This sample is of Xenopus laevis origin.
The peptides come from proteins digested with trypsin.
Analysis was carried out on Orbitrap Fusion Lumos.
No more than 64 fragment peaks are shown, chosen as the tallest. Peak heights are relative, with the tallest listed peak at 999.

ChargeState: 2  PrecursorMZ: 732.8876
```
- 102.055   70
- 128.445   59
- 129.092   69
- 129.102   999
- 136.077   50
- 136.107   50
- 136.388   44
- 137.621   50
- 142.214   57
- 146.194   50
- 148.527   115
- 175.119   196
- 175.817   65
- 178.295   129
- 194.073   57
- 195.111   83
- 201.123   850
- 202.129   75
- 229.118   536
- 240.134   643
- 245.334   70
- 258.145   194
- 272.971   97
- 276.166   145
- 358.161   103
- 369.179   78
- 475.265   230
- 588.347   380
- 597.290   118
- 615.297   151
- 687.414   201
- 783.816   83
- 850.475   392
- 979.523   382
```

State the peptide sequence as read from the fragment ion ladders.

The neutral mass is 1463.761 Da for the 2+ precursor at m/z 732.8876.

y ions in order from the C-terminus, measured from water plus a proton (19.018):
y1 175.119: +156.101 = R
y2 276.166: +101.047 = T
y4 475.265: +199.099 = a gap that could be A + Q
y5 588.347: +113.082 = L/I
y6 687.414: +99.067 = V
y7 850.475: +163.061 = Y
y8 979.523: +129.048 = E
From: last y ion; to: whole peptide (MH+); difference: 485.24 = a gap (residues unknown)

Reading the b ions from the N-terminus, with a proton (1.007) as the start:
b2 229.118: +228.111 = a gap that could be D + L/I, or E + V, or M + P
b3 358.161: +129.043 = E
b5 615.297: +257.136 = a gap that could be A + W, or E + K, or R + T

The complement of y 979.523 lies 128.09 from b 358.161: K

That gives [gap 228.111]EKEYVL[gap 199.099]TR; these steps do not settle the rest. Leu and Ile weigh the same, so both are written L.

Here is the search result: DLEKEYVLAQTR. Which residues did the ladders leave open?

DL accounts for the 228.111 gap (calc. 228.111).
AQ accounts for the 199.099 gap (calc. 199.096).
Calculated mass 1463.762 Da; observed 1463.761 Da.

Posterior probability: 0.99
Annotated peaks: 175.119 -> y1; 276.166 -> y2; 475.265 -> y4; 588.347 -> y5; 687.414 -> y6; 850.475 -> y7; 979.523 -> y8; 229.118 -> b2; 358.161 -> b3; 615.297 -> b5; 597.290 -> b5-H2O; 201.123 -> a2; 240.134 -> internal EK-H2O; 258.145 -> internal EK; 102.055 -> Imm-E; 136.077 -> Imm-Y